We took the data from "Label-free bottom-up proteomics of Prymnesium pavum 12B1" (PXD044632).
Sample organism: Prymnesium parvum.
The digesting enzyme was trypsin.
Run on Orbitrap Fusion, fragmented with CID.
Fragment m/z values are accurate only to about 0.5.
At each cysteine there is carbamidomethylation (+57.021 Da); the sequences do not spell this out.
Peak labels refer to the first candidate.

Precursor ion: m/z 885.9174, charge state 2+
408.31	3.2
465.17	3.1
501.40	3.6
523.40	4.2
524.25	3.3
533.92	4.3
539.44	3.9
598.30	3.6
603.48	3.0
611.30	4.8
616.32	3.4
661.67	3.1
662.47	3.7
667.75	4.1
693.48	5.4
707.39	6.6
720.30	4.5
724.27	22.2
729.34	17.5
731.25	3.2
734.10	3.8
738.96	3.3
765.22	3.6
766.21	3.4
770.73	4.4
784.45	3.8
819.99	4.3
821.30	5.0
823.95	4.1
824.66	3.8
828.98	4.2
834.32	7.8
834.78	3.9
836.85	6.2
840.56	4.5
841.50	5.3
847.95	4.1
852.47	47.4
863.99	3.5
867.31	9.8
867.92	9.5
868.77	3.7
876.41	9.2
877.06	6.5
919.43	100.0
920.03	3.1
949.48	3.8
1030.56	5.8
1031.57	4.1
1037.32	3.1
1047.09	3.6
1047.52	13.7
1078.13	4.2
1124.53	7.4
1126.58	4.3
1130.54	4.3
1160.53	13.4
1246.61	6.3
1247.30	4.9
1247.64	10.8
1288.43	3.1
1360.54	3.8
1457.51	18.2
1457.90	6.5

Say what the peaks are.
  611.30 b7
  662.47 y7
  707.39 b8-NH3
  724.27 b8
  729.34 y14++
  834.32 b9-H2O
  852.47 b9
  919.43 y9
  949.48 b10
  1047.52 y10
  1160.53 y11
  1247.64 y12
  1360.54 y13
  1457.51 y14

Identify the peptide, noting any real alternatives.
GGAQPLSLQPCGACGAAR
Match confidence: firm

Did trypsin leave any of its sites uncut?
None.

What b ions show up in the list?
b7, b8, b9 and b10.

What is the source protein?
Uncharacterized protein (AB1Y20_016215, A0AB34ICN8), residues 239 to 256.

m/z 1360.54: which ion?
m/z 1360.54 = y13; the last 13 residues (LSLQPCGACGAAR), charge 1+.